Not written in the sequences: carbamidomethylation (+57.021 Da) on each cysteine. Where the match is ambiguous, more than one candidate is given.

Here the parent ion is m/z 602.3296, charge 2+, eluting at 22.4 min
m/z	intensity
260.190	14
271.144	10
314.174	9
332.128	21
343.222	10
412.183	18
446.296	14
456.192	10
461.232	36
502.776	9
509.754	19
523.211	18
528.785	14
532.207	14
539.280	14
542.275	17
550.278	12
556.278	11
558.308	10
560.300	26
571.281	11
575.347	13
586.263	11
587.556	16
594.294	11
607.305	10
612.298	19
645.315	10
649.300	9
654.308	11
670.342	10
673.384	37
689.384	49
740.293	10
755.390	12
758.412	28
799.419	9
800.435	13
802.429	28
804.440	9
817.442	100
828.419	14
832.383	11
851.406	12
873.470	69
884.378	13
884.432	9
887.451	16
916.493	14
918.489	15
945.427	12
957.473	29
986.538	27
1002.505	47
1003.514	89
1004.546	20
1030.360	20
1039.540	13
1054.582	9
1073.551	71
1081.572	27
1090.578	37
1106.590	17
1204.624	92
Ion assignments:
* 446.296 = y4+
* 575.347 = y5+
* 689.384 = y6+
* 817.442 = y7+
* 916.493 = y8+
* 1090.578 = y10+
* 558.308 = y5-NH3+
* 799.419 = y7-H2O+
* 1073.551 = y10-NH3+
* 612.298 = b6-NH3+
* 1039.540 = b10-H2O+
Shortlist: {"ISSVQNESVLK": 0.99}
Elemental formula: C51H90N14O19 | Theoretical neutral mass: 1202.6507 Da | Error: -5.0 ppm | Taxon: Flavobacterium johnsoniae | Neutral mass: 1202.645 Da

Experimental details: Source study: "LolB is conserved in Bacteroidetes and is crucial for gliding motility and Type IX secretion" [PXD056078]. Sample: Flavobacterium johnsoniae. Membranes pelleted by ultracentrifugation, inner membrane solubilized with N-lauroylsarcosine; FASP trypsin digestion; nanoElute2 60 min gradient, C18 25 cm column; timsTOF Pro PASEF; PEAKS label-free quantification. The proteins had been digested by trypsin. Which instrument? timsTOF Pro.